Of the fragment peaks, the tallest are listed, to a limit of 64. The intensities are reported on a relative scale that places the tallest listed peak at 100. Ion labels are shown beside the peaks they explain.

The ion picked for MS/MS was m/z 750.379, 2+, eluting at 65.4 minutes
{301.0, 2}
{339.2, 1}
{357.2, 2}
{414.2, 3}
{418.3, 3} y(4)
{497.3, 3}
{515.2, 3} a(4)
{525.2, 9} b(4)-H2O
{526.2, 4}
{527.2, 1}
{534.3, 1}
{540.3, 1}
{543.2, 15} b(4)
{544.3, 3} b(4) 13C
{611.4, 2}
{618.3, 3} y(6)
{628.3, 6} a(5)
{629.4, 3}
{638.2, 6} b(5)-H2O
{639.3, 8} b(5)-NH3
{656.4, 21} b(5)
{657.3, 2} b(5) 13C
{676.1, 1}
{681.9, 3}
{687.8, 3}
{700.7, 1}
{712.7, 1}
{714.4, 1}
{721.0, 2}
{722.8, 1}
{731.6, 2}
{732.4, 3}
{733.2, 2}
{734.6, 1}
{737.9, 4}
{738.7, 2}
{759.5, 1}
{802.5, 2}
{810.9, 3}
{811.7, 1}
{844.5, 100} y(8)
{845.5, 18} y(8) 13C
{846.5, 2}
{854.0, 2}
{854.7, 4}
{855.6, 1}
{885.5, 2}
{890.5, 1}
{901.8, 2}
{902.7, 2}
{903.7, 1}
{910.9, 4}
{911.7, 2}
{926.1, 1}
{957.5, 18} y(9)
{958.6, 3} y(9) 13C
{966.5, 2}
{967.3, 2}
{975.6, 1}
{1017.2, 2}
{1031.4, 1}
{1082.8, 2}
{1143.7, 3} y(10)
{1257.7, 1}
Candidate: EINWIPESIGEGR
Assignment confidence: confident, 99%
PTMs: none; Formula: C66H102N18O22; Calculated mass: 1498.7416 Da; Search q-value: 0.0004; Protein match: Isoleucine--tRNA ligase (ileS, A0A1M6B3W7); Location: 450-462; Order not fixed by the main ion series: E1-N3, P6-E7, S8-I9, G10-R13

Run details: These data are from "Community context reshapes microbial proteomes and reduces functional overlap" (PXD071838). The proteins had been digested by trypsin. The data were collected using CID fragmentation. The fragment scans are low resolution (about ±0.5 m/z).